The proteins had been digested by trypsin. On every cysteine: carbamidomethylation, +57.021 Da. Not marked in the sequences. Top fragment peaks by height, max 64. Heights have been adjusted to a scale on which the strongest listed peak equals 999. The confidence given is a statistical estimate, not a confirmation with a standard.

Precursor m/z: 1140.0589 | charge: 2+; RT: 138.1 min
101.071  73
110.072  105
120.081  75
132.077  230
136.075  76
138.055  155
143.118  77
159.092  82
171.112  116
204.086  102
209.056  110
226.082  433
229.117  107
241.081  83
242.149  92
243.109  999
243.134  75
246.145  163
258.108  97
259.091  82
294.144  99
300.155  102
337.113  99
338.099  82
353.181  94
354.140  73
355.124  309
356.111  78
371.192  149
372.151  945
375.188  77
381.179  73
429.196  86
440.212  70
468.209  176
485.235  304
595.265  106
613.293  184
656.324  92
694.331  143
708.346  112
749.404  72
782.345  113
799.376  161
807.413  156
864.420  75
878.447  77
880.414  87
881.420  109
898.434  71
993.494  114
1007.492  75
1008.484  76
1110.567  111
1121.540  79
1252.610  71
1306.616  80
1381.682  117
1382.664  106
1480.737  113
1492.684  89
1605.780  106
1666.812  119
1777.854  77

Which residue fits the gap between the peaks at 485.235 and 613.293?
Gap of 128.058 observed, consistent with residue mass 128.059 for glutamine (Q).

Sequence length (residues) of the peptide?
19 residues in total.

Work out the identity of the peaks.
  246.145 y2
  375.188 y3
  1110.567 y9
  1252.610 y11
  1381.682 y12
  1480.737 y13
  1666.812 y14
  243.109 b2
  372.151 b3
  485.235 b4
  613.293 b5
  799.376 b6
  898.434 b7
  1306.616 b11
  1492.684 b12
  1605.780 b13
  229.117 y2-NH3
  656.324 y6-H2O
  1777.854 y15-NH3
  226.082 b2-NH3
  354.140 b3-H2O
  355.124 b3-NH3
  468.209 b4-NH3
  782.345 b6-NH3
  880.414 b7-H2O
  881.420 b7-NH3
  1008.484 b17-H2O²⁺
  143.118 int. IG-CO
  171.112 int. IG
  241.081 int. EE-H2O
  242.149 int. LQ
  243.134 int. EL
  258.108 int. QE
  259.091 int. EE
  300.155 int. VEA
  353.181 int. QEL-H2O
  371.192 int. QEL
  429.196 int. GLEE
  101.071 imm. Q
  110.072 imm. H
  159.092 imm. W

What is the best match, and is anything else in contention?
NQELQWVEAAHWIGLEENL
Confidence in the match: near certain
Not ruled out: none close

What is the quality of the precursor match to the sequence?
The m/z calculates to 1140.0582, so the error is +0.6 ppm.

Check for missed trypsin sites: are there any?
It has none.

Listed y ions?
y2, y3, y9, y11, y12, y13 and y14.